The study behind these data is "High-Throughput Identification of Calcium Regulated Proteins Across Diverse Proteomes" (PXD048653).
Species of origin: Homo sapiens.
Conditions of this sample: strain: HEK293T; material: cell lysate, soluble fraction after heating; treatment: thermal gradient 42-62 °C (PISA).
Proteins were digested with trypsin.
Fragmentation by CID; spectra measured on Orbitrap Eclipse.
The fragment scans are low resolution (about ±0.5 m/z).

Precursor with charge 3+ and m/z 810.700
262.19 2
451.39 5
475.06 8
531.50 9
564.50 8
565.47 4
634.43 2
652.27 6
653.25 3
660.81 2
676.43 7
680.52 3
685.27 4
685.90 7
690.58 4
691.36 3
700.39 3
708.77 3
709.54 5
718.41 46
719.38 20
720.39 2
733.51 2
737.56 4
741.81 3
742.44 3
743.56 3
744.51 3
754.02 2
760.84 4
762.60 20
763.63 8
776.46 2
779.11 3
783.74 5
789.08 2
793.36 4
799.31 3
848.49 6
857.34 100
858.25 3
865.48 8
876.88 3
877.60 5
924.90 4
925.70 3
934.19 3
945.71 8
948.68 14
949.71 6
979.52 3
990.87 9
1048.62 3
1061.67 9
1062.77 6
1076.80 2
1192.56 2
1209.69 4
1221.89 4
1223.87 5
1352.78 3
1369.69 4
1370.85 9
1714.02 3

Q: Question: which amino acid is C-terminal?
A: Arginine [R].

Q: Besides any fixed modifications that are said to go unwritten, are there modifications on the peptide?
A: Yes, modified as follows: a TMTpro tag on the N-terminus and carbamidomethylation on C8.

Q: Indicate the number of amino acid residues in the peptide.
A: 18 residues in total.

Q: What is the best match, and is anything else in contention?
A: [+304.2071]-TDLGAWLC[+57.0215]DDNFPDDESR
Confidence in the match: 0.99
Other candidates: none

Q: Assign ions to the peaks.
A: 857.34 is b12^2+ | 718.41 is y6 | 762.60 is b5 | 719.38 is y6 M+1 | 948.68 is b6 | 531.50 is b7^2+ | 1061.67 is b7 | 475.06 is b6^2+ | 865.48 is y7 | 763.63 is b5 M+1 | 676.43 is y11-H2O^2+ | 949.71 is b6 M+1 | 1062.77 is b7 M+1 | 1209.69 is y10 | 1369.69 is y11 | 685.27 is y11^2+ | 979.52 is y8 | 741.81 is y12^2+ | 700.39 is y6-H2O | 634.43 is b3 | 262.19 is y2 | 1192.56 is y10-NH3